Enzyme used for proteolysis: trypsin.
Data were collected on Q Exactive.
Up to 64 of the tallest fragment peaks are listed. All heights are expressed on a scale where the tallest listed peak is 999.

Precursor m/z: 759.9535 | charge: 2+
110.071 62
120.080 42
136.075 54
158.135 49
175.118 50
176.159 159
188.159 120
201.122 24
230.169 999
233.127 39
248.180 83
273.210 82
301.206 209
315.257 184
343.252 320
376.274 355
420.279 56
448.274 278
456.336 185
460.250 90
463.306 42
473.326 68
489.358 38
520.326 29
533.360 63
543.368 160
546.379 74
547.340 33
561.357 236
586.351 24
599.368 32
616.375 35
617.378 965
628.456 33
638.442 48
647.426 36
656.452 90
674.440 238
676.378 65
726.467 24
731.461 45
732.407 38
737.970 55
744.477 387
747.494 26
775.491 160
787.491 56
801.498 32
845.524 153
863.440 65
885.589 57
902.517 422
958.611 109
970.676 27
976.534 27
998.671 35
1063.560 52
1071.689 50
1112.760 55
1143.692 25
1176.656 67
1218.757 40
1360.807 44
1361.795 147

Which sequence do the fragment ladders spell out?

The precursor m/z of 759.9535 at charge 2+ translates to a neutral mass of 1517.892 Da.

y series, C-terminal residue first, counted from water plus a proton (19.018):
y1 376.274: +357.256 = K(+229.16)
y2 463.306: +87.032 = S
y3 520.326: +57.020 = G
y4 617.378: +97.052 = P
y5 732.407: +115.029 = D
y6 863.440: +131.033 = M
y7 976.534: +113.094 = L/I
y8 1063.560: +87.026 = S
Last y ion to whole peptide (MH+): 455.34 = a mass that would fit L/I + L/I, after taking off the terminal +229.16

In the b series, reading runs from the N-terminus and begins at a proton (1.007):
b1 343.252: +342.245 = L/I with the terminal +229.16
b2 456.336: +113.084 = L/I
b3 543.368: +87.032 = S
b4 656.452: +113.084 = L/I
b5 787.491: +131.039 = M
b6 902.517: +115.026 = D

The peptide that matches is [TMT6plex]-ILSIMDPGSK[TMT6plex], with a calculated mass of 1517.889 Da. The mass differences alone cannot distinguish L from I.

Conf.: 0.99
Peaks accounted for:
tag ion	230.17
y4	617.38
b6	902.52
y1	376.27
b1	343.25
b2	456.34
a1	315.26
b3	543.37
b4	656.45
y6	863.44
b5	787.49
y8	1063.56
b4-H2O	638.44
y2	463.31
y5	732.41
a4	628.46
y4-H2O	599.37
y3	520.33
y7	976.53